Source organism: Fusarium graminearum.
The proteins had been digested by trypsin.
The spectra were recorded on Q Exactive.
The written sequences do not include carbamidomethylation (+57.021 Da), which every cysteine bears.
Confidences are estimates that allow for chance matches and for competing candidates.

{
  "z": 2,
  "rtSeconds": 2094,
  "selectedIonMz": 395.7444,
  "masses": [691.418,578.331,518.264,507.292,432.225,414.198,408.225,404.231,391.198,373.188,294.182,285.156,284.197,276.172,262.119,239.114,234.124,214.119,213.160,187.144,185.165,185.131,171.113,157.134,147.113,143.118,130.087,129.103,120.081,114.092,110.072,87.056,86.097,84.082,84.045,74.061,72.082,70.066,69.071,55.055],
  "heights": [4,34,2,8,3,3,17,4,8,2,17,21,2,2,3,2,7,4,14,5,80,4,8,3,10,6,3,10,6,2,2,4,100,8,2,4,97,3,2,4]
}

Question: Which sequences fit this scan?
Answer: VIAVNFK
Confidence: very high
Other possibilities: -

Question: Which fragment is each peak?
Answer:
* 72.082 = imm. V
* 84.082 = imm. K-NH3
* 86.097 = imm. L/I
* 87.056 = imm. N
* 120.081 = imm. F
* 129.103 = y1-H2O
* 130.087 = y1-NH3
* 143.118 = int AV-CO
* 147.113 = y1
* 157.134 = int IA-CO
* 171.113 = int AV
* 185.131 = int IA
* 185.165 = a2
* 213.160 = b2
* 214.119 = int VN
* 234.124 = int NF-CO
* 262.119 = int NF
* 276.172 = y2-H2O
* 284.197 = b3
* 285.156 = int AVN
* 294.182 = y2
* 391.198 = y3-NH3
* 408.225 = y3
* 432.225 = int AVNF
* 507.292 = y4
* 578.331 = y5
* 691.418 = y6

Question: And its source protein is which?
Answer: FAS1 domain-containing protein (FUG_LOCUS220910, A0A2H3GWL7, Gibberella zeae), residues 220 to 226.

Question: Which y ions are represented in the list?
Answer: y1, y2, y3, y4, y5 and y6.

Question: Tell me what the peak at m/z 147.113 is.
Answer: What appears at m/z 147.113 is y1, namely the last residue (K), charge 1+.